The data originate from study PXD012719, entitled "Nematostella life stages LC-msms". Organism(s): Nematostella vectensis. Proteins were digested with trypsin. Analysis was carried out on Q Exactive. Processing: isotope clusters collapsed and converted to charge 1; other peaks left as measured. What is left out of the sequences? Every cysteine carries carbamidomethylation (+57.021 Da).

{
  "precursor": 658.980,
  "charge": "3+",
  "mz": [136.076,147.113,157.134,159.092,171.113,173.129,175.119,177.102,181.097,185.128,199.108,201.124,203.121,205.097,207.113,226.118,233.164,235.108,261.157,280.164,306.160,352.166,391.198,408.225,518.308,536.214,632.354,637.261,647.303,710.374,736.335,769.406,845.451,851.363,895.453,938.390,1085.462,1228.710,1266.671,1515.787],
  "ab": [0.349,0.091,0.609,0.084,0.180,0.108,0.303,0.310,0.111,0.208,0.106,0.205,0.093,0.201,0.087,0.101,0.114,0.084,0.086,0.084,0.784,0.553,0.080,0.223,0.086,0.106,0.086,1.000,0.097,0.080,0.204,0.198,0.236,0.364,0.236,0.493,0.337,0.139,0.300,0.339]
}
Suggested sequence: GFFIQPTVFSDVTDDMR, firm, 99%
Modifications: none
Monoisotopic mass: 1973.9193 Da
Share of listed intensity explained: 61%
Cleavages seen: 10 of 16
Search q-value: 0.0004
Precursor neutral mass: 1973.918 Da
Assignments: 175.119 y1, 306.160 y2, 536.214 y4, 637.261 y5, 736.335 y6, 851.363 y7, 938.390 y8, 1085.462 y9, 205.097 b2, 352.166 b3, 177.102 a2, 171.113 int PT-CO, 173.129 int TV-CO, 181.097 int PT-H2O, 199.108 int PT, 201.124 int TV, 207.113 int FS-CO, 226.118 int QP, 235.108 int FS, 647.303 int PTVFSD